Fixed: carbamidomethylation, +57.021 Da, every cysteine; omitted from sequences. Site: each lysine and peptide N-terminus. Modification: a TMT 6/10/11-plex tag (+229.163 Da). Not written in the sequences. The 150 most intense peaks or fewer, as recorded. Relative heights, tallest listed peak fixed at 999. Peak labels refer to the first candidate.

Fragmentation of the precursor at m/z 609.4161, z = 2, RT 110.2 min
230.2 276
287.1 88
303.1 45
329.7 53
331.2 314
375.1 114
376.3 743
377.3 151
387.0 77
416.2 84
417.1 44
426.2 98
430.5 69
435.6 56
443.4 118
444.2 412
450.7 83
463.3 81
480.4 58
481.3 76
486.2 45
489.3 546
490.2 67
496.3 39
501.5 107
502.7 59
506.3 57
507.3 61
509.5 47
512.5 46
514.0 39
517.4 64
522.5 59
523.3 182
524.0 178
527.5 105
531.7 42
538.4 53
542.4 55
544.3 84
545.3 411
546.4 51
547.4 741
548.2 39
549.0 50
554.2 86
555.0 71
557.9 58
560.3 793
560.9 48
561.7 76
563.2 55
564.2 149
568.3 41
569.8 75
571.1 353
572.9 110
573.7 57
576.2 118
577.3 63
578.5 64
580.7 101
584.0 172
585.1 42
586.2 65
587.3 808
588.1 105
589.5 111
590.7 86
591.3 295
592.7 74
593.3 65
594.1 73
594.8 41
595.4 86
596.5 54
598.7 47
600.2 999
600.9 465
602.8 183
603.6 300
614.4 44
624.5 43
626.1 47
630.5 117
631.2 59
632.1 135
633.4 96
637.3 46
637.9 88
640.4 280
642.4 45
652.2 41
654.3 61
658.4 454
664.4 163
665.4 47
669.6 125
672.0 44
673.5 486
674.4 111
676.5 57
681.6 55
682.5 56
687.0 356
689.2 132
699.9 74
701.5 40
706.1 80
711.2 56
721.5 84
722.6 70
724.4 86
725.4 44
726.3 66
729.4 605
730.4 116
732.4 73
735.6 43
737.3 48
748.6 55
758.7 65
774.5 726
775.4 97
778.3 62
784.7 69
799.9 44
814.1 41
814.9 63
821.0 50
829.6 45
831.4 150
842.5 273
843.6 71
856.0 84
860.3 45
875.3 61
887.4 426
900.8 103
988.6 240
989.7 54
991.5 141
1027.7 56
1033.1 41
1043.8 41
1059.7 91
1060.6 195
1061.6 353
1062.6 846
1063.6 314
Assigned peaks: y1 +K 376.3; y2 +L 489.3; y3 +A 560.3; y4 +I 673.5; y5 +T 774.5; y6 +I 887.4; b1 +T 331.2; b2 +I 444.2; b3 +T 545.3; b4 +I 658.4; b5 +A 729.4; b6 +L 842.5; b2-H2O 426.2; b4-H2O 640.4; a2 416.2; a3 517.4; prec-H2O++ 600.2; y1 isotope 377.3; y2 isotope 490.2; b3 isotope 546.4; y4 isotope 674.4; b5 isotope 730.4; y5 isotope 775.4; b6 isotope 843.6
Assignment: TITIALK
Match confidence: strong, 90%
Runners-up: TLTLAIK (very weak, 5%)
The I/L forms fit the peaks equally well.
Modified residues: only the fixed ones
Formula: C51[13C]8H106N10[15N]2O14
Mass error: +1.3 ppm
Explained intensity: 38%
Neutral mass: 1216.818 Da

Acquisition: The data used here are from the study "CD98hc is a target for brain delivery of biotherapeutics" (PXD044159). Organism of origin: Homo sapiens. Proteins were digested with trypsin. Setup: Orbitrap Fusion, CID. Fragment masses are of low resolution, good to about 0.5 m/z.